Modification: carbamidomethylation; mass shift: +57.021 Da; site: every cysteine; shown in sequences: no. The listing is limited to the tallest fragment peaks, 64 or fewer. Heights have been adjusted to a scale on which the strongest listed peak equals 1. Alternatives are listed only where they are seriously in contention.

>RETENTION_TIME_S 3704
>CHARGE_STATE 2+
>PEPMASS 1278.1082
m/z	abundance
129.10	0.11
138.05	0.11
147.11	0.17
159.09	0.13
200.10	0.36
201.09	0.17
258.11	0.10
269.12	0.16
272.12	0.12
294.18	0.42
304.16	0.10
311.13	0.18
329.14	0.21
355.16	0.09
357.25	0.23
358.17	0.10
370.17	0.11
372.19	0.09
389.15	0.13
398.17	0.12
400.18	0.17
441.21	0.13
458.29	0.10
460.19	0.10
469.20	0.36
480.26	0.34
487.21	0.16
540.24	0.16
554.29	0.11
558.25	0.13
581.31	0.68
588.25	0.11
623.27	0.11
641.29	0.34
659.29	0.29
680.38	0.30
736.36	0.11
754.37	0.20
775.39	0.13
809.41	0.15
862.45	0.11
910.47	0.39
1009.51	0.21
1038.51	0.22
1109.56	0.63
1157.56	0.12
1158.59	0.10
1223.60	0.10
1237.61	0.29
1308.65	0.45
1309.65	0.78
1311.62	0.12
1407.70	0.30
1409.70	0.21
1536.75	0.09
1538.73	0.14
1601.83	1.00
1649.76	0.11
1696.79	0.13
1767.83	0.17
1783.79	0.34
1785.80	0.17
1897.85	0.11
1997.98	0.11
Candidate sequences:
1. AEAGASATLSCEVAQAQTEVTWFK - secure, 99%
Calculated monoisotopic mass: 2554.2010 Da
Precursor error: +0.3 ppm
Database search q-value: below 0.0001
Source protein: Obscurin (Obscn, A2AAJ9)
Measured neutral mass: 2554.202 Da
Peak labels: 129.10 is y1-H2O; 147.11 is y1; 159.09 is immonium W; 200.10 is int. AQ; 201.09 is b2; 258.11 is int. EAG; 272.12 is b3; 294.18 is y2; 311.13 is b4-H2O; 329.14 is b4; 372.19 is a5; 389.15 is int. CEV; 400.18 is b5; 460.19 is int. CEVA; 469.20 is b6-H2O; 480.26 is y3; 487.21 is b6; 540.24 is b7-H2O; 558.25 is b7; 581.31 is y4; 641.29 is b8-H2O; 680.38 is y5; 754.37 is b9-H2O; 809.41 is y6; 910.47 is y7; 1038.51 is y8; 1109.56 is y9; 1237.61 is y10; 1308.65 is y11; 1407.70 is y12; 1536.75 is y13; 1696.79 is y14

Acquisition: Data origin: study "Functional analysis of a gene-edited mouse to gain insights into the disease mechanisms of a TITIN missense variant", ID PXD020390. Sample source (organism): Mus musculus. Experimental condition: material: heart. Digestion: trypsin. Acquisition instrument: Q Exactive.